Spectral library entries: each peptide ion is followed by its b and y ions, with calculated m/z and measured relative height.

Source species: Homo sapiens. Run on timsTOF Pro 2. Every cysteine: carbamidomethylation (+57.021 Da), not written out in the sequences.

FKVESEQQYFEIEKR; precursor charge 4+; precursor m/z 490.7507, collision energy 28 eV
- 276.171 | 48 [b(2)]
- 303.214 | 41 [y(2)]
- 375.239 | 50 [b(3)]
- 411.229 | 35 [y(6)^2]
- 432.257 | 100 [y(3)]
- 504.282 | 39 [b(4)]
- 545.341 | 53 [y(4)]
- 591.314 | 32 [b(5)]
- 674.383 | 41 [y(5)]
- 720.356 | 27 [b(6)]
- 821.452 | 11 [y(6)]
- 984.515 | 38 [y(7)]

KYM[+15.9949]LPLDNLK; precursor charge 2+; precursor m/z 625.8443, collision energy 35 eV
- 374.240 | 53 [y(3)]
- 699.404 | 100 [y(6)]
- 812.488 | 42 [y(7)]
- 877.449 | 49 [b(7)]
- 959.523 | 21 [y(8)]
- 991.492 | 23 [b(8)]
- 1122.586 | 51 [y(9)]

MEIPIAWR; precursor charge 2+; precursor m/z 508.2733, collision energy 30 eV
- 261.090 | 18 [b(2)]
- 361.198 | 33 [y(2)]
- 374.174 | 30 [b(3)]
- 432.235 | 32 [y(3)]
- 545.319 | 45 [y(4)]
- 642.372 | 100 [y(5)]
- 655.348 | 43 [b(6)]
- 755.456 | 36 [y(6)]
- 884.499 | 26 [y(7)]

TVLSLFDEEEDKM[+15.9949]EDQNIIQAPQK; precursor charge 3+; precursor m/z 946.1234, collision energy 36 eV
- 314.207 | 92 [b(3)]
- 372.224 | 77 [y(3)]
- 401.239 | 71 [b(4)]
- 443.261 | 100 [y(4)]
- 514.324 | 73 [b(5)]
- 571.320 | 72 [y(5)]
- 642.333 | 53 [y(11)^2]
- 684.404 | 77 [y(6)]
- 797.488 | 58 [y(7)]
- 841.877 | 60 [b(14)^2]
- 911.531 | 69 [y(8)]
- 963.420 | 86 [b(16)^2]
- 1039.589 | 59 [y(9)]
- 1076.983 | 65 [b(18)^2]
- 1088.489 | 66 [y(18)^2]
- 1154.616 | 71 [y(10)]
- 1162.023 | 85 [y(19)^2]
- 1163.547 | 55 [b(10)]
- 1218.565 | 90 [y(20)^2]
- 1233.073 | 64 [b(21)^2]

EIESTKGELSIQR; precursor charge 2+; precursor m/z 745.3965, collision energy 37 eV
- 416.262 | 49 [y(3)]
- 560.256 | 21 [b(5)]
- 616.378 | 50 [y(5)]
- 688.351 | 25 [b(6)]
- 745.373 | 6 [b(7)]
- 745.420 | 100 [y(6)]
- 802.442 | 20 [y(7)]
- 930.537 | 33 [y(8)]
- 987.499 | 25 [b(9)]
- 1187.615 | 34 [b(11)]

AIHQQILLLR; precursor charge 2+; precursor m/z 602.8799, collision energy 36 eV
- 322.187 | 77 [b(3)]
- 401.287 | 100 [y(3)]
- 450.246 | 34 [b(4)]
- 514.371 | 49 [y(4)]
- 578.305 | 62 [b(5)]
- 627.455 | 90 [y(5)]
- 691.389 | 43 [b(6)]
- 755.514 | 81 [y(6)]
- 804.473 | 47 [b(7)]
- 883.572 | 92 [y(7)]
- 917.557 | 47 [b(8)]
- 1020.631 | 50 [y(8)]

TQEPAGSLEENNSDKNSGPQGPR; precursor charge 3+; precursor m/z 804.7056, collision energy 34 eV
- 230.114 | 53 [b(2)]
- 359.156 | 54 [b(3)]
- 527.246 | 17 [b(5)]
- 554.305 | 11 [y(5)]
- 814.867 | 51 [y(15)^2]
- 940.496 | 47 [y(9)]
- 1027.480 | 100 [y(20)^2]
- 1042.462 | 37 [b(20)^2]
- 1092.002 | 47 [y(21)^2]

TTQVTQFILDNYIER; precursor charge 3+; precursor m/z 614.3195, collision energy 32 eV
- 304.162 | 73 [y(2)]
- 417.246 | 44 [y(3)]
- 430.230 | 53 [b(4)]
- 518.277 | 53 [y(8)^2]
- 531.277 | 39 [b(5)]
- 580.309 | 44 [y(4)]
- 659.336 | 100 [b(6)]
- 694.352 | 38 [y(5)]
- 806.404 | 45 [b(7)]
- 809.379 | 47 [y(6)]
- 919.488 | 30 [b(8)]
- 922.463 | 46 [y(7)]
- 1032.572 | 32 [b(9)]
- 1035.547 | 53 [y(8)]